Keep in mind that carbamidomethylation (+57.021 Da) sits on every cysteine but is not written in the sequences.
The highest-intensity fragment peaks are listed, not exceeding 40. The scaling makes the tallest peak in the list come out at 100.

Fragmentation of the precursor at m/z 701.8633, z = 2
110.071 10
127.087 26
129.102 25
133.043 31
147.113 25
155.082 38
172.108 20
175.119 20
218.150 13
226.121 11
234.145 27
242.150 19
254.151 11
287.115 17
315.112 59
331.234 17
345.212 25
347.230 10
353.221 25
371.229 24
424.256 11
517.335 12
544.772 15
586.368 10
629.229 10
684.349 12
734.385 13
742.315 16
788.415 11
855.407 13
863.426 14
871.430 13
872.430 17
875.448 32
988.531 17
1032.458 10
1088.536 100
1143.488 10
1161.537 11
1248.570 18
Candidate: TGQQLSSDQLPTK
Confidence: fairly confident, 90%
Chemical formula: C58H99N17O23 | Order taken from the database: T1-Q4, S7-L10, P11-T12
Annotation: {"129.102": "y1-18", "147.113": "y1", "345.212": "y3", "788.415": "y7", "875.448": "y8", "988.531": "y9"}
Another precursor seems to contribute: GPCPQENCIISK (2+, m/z 701.83): b2 155.082, y2 234.145, b3 315.112, y3 347.230, y6 734.385, y7 863.426, y9 1088.536, y10 1248.570

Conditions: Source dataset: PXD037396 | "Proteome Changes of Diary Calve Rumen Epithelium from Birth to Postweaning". The biological source of the sample is Bos taurus. Experimental condition: strain: Holstein; material: rumen epithelium. Cleavage enzyme: trypsin. Setup: Q Exactive HF, HCD.